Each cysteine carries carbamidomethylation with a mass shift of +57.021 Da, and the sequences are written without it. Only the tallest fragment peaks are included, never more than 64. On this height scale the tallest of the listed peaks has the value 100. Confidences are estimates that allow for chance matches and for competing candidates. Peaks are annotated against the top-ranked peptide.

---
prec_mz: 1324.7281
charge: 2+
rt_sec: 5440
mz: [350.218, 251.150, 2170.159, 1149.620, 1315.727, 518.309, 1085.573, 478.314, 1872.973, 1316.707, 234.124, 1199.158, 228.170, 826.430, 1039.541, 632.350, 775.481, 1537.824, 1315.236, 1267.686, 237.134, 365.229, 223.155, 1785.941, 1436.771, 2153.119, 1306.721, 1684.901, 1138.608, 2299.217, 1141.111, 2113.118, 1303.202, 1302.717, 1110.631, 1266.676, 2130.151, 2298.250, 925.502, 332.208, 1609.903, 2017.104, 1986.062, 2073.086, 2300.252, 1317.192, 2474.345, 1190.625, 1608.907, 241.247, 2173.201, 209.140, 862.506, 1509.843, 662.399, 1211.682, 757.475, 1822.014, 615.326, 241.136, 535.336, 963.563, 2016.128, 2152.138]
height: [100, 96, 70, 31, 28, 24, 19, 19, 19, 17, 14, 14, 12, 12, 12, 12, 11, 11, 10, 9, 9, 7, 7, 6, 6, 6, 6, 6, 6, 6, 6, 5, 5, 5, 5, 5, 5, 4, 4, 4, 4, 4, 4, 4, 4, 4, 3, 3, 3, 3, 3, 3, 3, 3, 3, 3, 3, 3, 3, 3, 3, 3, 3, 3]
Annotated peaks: nothing assigned
First choice: no peptide assigned

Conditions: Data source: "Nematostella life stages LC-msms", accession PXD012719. Sample from Nematostella vectensis. Peptides were generated by digestion with trypsin. The mass spectrometer used was Q Exactive, with HCD as the fragmentation method.